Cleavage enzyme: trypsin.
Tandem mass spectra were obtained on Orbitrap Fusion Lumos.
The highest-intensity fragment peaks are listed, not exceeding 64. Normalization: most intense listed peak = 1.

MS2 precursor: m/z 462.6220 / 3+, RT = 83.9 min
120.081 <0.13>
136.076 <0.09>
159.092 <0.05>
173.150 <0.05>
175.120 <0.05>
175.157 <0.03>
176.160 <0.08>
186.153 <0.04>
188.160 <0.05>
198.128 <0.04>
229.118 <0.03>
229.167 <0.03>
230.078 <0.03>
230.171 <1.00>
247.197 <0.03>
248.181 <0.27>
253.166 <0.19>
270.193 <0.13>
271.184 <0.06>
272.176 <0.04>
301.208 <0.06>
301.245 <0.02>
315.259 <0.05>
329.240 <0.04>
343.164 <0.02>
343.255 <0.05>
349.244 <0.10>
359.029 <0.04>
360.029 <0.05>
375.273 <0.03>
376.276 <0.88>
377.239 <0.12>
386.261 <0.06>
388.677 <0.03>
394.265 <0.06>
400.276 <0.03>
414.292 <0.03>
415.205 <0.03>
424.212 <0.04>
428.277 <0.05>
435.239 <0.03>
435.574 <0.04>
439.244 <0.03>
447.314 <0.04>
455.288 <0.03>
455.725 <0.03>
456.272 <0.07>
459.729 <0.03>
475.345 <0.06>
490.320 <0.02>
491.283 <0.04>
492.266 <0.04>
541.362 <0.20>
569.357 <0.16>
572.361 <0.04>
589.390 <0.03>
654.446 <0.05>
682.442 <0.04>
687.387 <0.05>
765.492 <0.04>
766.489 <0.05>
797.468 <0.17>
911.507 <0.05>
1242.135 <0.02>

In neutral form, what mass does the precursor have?
The calculation (m/z − 1.00728) × 3 returns 1384.844 Da.

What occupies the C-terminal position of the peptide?
Lysine, written K.

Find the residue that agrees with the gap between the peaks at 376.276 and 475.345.
The gap equals 99.069 and corresponds to valine (V), which has a residue mass of 99.068.

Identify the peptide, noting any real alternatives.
{"LRWLLDNVK(tmt)": "secure, 99%"}

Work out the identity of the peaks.
W immonium 159.092; intact tag 230.171; b2-NH3 253.166; b2 270.193; int LDN 343.164; y1 376.276; a3 428.277; b3-NH3 439.244; b3 456.272; y2 475.345; a4 541.362; b4 569.357; y3-NH3 572.361; y3 589.390; a5 654.446; b5 682.442; y4-NH3 687.387; b6 797.468; b7 911.507

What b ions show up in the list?
b2, b3, b4, b5, b6 and b7.

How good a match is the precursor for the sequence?
Error in ppm: +3.5 (calculated m/z 462.6204).

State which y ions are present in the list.
y1, y2 and y3.